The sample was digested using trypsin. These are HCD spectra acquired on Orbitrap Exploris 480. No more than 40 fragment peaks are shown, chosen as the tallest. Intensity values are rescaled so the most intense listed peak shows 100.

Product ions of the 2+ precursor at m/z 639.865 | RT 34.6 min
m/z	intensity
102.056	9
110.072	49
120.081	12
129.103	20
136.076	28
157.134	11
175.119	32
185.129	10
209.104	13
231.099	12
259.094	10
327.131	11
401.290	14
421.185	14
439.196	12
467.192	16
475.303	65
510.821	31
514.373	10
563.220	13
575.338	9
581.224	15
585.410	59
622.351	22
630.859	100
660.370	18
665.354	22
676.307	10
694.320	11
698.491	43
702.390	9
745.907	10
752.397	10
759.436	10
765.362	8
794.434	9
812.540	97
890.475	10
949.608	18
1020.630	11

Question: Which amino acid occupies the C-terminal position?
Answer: It is arginine (R).

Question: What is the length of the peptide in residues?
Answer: The peptide has 11 residues.

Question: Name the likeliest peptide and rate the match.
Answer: EEAHNIAILLR, probability 99%

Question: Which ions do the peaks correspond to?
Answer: a1+ = 102.056, Imm-H = 110.072, internal IA-CO = 157.134, y1+ = 175.119, internal IA = 185.129, internal AH = 209.104, a2+ = 231.099, b2+ = 259.094, y3+ = 401.290, a4+ = 439.196, b4+ = 467.192, y8++ = 475.303, y9++ = 510.821, y4+ = 514.373, b5-H2O+ = 563.220, y10++ = 575.338, b5+ = 581.224, y5+ = 585.410, prec-H2O++ = 630.859, b6-H2O+ = 676.307, b6+ = 694.320, y6+ = 698.491, b7+ = 765.362, y7+ = 812.540, y8+ = 949.608, y9+ = 1020.630

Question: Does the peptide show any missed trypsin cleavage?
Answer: Zero missed sites.